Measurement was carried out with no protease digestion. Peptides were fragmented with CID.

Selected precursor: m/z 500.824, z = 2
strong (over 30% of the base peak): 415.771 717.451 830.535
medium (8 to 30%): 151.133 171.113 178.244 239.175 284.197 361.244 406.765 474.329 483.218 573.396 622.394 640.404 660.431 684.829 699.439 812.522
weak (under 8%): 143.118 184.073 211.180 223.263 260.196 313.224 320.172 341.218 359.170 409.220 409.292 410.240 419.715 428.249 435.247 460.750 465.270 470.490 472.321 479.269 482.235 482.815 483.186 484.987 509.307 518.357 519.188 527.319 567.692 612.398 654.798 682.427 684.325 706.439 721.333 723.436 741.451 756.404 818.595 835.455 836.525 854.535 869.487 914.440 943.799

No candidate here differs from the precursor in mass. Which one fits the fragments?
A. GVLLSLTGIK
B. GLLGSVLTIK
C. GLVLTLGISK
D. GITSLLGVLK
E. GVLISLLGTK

B, sequence GLLGSVLTIK.

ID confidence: 0.99
Fragment ions:
143.118 a2+
171.113 b2+
260.196 y2+
284.197 b3+
313.224 a4+
341.218 b4+
361.244 y3+
406.765 y8-H2O++
410.240 b5-H2O+
415.771 y8++
428.249 b5+
474.329 y4+
509.307 b6-H2O+
527.319 b6+
573.396 y5+
622.394 b7-H2O+
640.404 b7+
660.431 y6+
699.439 y7-H2O+
717.451 y7+
723.436 b8-H2O+
741.451 b8+
812.522 y8-H2O+
830.535 y8+
836.525 b9-H2O+
854.535 b9+